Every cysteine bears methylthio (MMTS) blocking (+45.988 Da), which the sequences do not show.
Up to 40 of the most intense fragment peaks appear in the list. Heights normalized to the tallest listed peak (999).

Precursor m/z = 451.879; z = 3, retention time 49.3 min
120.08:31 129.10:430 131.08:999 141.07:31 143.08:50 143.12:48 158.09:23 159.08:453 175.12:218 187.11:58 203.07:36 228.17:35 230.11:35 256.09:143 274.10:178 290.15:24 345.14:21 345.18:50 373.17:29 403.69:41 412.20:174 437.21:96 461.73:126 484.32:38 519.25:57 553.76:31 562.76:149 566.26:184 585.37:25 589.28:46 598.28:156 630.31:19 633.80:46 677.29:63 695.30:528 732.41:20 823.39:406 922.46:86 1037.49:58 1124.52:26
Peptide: SAASDVKEEFDR
Posterior probability: 0.99
Formula: C56H88N16O23; Calculated mass: 1352.6208 Da; Explained intensity: 87%; Bond coverage: 11 of 11; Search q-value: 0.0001
Ions assigned: 175.12 (y1), 290.15 (y2), 437.21 (y3), 566.26 (y4), 695.30 (y5), 823.39 (y6), 412.20 (y6^2+), 922.46 (y7), 461.73 (y7^2+), 1037.49 (y8), 519.25 (y8^2+), 1124.52 (y9), 562.76 (y9^2+), 598.28 (y10^2+), 633.80 (y11^2+), 159.08 (b2), 230.11 (b3), 158.09 (y1-NH3), 677.29 (y5-H2O), 403.69 (y6-NH3^2+), 553.76 (y9-H2O^2+), 589.28 (y10-H2O^2+), 141.07 (b2-H2O), 131.08 (a2), 143.08 (int AA), 203.07 (int SD), 228.17 (int VK), 256.09 (int ASD-H2O), 274.10 (int ASD), 345.14 (int AASD), 373.17 (int ASDV), 120.08 (immonium F)

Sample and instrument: The sample comes from Marchantia polymorpha. Protein digestion was performed with trypsin. The spectra come from Orbitrap Exploris 480, and fragmentation was by HCD.